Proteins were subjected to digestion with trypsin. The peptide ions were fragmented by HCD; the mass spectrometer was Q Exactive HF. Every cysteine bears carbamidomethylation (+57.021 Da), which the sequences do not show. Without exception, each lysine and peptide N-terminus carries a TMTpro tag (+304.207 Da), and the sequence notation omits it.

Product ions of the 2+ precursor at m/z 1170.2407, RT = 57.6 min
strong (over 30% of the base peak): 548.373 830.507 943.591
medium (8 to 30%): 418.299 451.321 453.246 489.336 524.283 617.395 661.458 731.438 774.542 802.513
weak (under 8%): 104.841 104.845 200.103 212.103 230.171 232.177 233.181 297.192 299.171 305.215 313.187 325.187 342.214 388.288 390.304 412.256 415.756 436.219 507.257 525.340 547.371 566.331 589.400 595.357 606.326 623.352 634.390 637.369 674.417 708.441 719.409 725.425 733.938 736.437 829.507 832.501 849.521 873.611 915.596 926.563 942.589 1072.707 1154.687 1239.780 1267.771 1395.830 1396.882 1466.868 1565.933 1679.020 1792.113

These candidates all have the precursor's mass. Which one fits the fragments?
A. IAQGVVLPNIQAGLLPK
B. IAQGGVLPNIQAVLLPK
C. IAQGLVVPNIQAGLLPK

Answer B: IAQGGVLPNIQAVLLPK. Matched b and y ion counts: 11 for A, 21 for B and 11 for C.

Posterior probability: 99%
Fragment matches: 451.32 -> y1, 548.37 -> y2, 661.46 -> y3, 774.54 -> y4, 873.61 -> y5, 1072.71 -> y7, 1396.88 -> y10, 418.30 -> b1, 489.34 -> b2, 617.40 -> b3, 674.42 -> b4, 731.44 -> b5, 830.51 -> b6, 943.59 -> b7, 1154.69 -> b9, 1267.77 -> b10, 1395.83 -> b11, 1466.87 -> b12, 1565.93 -> b13, 1679.02 -> b14, 1792.11 -> b15, 926.56 -> b7-NH3, 390.30 -> a1, 589.40 -> a3, 802.51 -> a6, 915.60 -> a7, 1239.78 -> a10, 200.10 -> int AQ, 212.10 -> int PN, 299.17 -> int QAV, 313.19 -> int IQA, 325.19 -> int LPN, 412.26 -> int IQAV, 453.25 -> int PNIQ, 524.28 -> int PNIQA, 623.35 -> int PNIQAV, 305.22 -> whole tag